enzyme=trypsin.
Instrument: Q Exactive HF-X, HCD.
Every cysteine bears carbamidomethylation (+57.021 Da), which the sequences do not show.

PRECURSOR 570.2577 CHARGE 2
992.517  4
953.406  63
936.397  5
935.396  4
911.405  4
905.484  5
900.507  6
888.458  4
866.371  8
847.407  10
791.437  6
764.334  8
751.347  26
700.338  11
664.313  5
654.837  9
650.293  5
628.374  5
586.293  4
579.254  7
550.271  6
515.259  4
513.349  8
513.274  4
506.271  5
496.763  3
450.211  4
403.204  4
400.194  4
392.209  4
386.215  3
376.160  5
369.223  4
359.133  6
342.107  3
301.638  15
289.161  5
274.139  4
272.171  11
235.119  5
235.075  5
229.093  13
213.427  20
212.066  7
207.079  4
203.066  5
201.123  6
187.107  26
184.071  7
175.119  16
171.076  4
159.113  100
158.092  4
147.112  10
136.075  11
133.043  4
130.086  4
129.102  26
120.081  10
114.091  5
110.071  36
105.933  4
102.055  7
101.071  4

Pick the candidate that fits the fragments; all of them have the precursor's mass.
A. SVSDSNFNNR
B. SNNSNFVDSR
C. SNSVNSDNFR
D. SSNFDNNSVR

Candidate A.

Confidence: 0.99
Peaks accounted for: 159.113: a2, 953.406: y8, 187.107: b2, 751.347: y6, 175.119: y1, 229.093: int. NN, 120.081: immonium F, 866.371: y7, 550.271: y4, 203.066: int. SD, 376.160: int. NFN, 289.161: y2, 664.313: y5, 403.204: y3, 935.396: y8-H2O, 158.092: y1-NH3, 274.139: b3
Probably co-isolated: M(+15.99)SNYDIKPR (2+), giving 235.075: b2, 272.171: y2, 513.349: y4, 628.374: y5, 791.437: y6, 905.484: y7, 992.517: y8